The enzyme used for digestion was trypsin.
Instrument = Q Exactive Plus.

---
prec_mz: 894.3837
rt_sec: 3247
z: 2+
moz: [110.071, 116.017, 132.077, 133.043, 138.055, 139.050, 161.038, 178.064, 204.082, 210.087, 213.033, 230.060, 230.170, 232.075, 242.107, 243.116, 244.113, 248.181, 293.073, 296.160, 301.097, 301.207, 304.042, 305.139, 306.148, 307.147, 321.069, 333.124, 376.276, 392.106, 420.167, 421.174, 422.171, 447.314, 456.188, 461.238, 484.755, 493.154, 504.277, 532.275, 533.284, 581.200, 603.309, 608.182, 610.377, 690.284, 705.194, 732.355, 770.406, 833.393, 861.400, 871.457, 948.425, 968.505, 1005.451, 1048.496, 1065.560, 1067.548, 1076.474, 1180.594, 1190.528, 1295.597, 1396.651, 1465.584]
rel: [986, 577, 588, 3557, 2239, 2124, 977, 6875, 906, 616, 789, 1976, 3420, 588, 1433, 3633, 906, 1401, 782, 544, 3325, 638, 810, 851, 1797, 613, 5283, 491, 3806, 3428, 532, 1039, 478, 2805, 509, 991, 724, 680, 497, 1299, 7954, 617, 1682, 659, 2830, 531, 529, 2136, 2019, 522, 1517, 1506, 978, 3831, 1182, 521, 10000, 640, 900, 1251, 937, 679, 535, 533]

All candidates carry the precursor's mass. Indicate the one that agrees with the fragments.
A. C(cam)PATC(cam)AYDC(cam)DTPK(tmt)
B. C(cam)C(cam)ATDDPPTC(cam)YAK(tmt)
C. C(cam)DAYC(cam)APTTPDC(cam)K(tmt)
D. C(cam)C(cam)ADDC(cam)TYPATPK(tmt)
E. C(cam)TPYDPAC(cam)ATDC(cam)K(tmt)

Choice B, C(cam)C(cam)ATDDPPTC(cam)YAK(tmt).

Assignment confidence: 99%
Peak assignments: 1065.560 y(7) | 533.284 y(7)^2 | 321.069 b(2) | 968.505 y(6) | 376.276 y(1) | 133.043 a(1) | 392.106 b(3) | 230.170 tag ion | 610.377 y(3) | 447.314 y(2) | 770.406 y(4) | 871.457 y(5) | 1180.594 y(8) | 204.082 int. C(cam)A-CO | 293.073 a(2) | 484.755 y(6)^2 | 493.154 b(4) | 608.182 b(5) | 232.075 int. C(cam)A | 296.160 int. PPT | 1396.651 y(10) | 705.194 b(6)-H2O | 456.188 int. PPTC(cam) | 333.124 int. C(cam)AT